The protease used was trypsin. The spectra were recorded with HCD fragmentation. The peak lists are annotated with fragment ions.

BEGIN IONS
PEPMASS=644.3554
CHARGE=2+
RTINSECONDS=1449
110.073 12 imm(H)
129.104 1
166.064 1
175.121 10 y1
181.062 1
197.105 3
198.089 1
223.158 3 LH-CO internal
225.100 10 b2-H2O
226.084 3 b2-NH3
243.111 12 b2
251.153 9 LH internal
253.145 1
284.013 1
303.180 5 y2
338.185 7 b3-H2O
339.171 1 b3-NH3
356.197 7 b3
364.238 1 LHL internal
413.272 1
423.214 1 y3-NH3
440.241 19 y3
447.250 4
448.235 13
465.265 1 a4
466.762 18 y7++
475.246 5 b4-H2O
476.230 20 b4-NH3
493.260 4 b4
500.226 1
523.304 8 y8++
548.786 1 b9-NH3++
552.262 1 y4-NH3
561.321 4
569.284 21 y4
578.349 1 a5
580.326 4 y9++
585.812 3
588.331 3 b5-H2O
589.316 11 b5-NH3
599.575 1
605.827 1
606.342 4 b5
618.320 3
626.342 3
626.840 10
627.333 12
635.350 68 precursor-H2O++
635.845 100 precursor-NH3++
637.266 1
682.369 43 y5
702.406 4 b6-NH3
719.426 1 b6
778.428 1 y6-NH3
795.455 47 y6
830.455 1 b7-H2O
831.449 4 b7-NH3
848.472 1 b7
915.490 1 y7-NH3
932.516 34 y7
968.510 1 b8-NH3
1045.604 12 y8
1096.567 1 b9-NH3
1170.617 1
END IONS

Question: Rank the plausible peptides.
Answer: {"QNLHLIEHQR": 0.99}

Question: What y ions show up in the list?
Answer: y1, y2, y3, y4, y5, y6, y7, y8 and y9.

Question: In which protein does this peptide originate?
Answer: Zinc finger protein 354C (ZNF354C, Q86Y25), residues 227 to 236.